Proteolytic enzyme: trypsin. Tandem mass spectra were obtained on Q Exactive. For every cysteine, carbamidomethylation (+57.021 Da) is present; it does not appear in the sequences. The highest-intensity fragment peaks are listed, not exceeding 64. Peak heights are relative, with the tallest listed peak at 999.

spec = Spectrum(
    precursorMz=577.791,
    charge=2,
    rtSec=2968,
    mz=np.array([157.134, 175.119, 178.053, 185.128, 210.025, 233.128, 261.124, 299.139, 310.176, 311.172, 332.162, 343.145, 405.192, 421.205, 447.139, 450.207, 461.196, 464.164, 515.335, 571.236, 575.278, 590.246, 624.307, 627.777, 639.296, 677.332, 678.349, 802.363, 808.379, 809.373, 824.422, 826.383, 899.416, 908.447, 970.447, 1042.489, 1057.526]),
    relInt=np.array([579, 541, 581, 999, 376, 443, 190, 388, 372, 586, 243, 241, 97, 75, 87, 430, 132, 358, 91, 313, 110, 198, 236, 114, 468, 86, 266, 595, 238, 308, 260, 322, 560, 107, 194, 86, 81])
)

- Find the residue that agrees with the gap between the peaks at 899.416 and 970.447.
  The gap comes to 71.031. The residue that fits is alanine (A), residue mass 71.037.

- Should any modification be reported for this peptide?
  None to report.

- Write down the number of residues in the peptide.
  Peptide length = 10 residues.

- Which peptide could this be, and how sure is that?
  LAAPYAEEYK - confident

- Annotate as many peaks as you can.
  157.13: a2; 185.13: b2; 310.18: y2; 332.16: APY internal; 421.21: y3-H2O; 450.21: y7^2; 590.25: PYAEE internal; 639.30: y5; 802.36: y6; 899.42: y7; 970.45: y8

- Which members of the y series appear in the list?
  y2, y5, y6, y7 and y8.

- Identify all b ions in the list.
  b2.

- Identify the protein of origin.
  Apolipoprotein A-I (apoa1, P27007), residues 203 to 212; it is shared, with other genes numbering 2.

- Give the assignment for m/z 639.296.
  The ion at m/z 639.296 is y5, corresponding to the last 5 residues (AEEYK), charge 1+.